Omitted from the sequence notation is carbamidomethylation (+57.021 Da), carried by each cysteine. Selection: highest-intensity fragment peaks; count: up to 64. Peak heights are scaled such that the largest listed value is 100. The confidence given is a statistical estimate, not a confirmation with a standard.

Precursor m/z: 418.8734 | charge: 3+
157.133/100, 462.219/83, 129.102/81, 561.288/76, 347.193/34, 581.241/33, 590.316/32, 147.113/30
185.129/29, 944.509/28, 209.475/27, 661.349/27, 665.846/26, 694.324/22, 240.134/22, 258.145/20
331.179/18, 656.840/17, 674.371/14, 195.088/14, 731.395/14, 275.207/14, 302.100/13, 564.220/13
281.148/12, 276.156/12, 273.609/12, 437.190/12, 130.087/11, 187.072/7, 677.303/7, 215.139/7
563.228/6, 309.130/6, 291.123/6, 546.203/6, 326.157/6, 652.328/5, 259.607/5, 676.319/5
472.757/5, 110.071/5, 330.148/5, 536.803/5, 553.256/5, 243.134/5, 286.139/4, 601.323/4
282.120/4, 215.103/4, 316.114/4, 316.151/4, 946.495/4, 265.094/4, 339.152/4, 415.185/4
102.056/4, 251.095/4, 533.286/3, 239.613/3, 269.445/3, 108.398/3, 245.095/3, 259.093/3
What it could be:
#1 GHNQSGLVDAEK (99%)
Mods: none
Elemental formula: C51H83N17O20
Matched intensity: 55%
Bonds covered: 10 of 11
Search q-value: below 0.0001
From protein: PhoH-like protein (BSQ49_06540, A0A3S6QPL9)
Taxon: Liquorilactobacillus hordei
Order taken from the database: G1-H2
Ion assignments:
Imm-E 102.056
Imm-H 110.071
y1-H2O 129.102
y1-NH3 130.087
y1 147.113
internal DA 187.072
b2 195.088
internal VD 215.103
y2-H2O 258.145
y2 276.156
y5++ 281.148
b6-H2O++ 282.120
internal VDA 286.139
b6++ 291.123
b3 309.130
internal DAE 316.114
b7-NH3++ 339.152
y3 347.193
internal VDAE 415.185
b4 437.190
y4 462.219
y5 561.288
b6-H2O 563.228
b6-NH3 564.220
b6 581.241
y6 674.371
b7-H2O 676.319
b7-NH3 677.303
b7 694.324
y7 731.395

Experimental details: Sample conditions: organism: Liquorilactobacillus hordei; strain: TMW 1.1822; material: whole culture cells; treatment: none (single culture); time: 10 hour; medium: water kefir medium. Digested with trypsin. Acquisition: HCD on Q Exactive HF.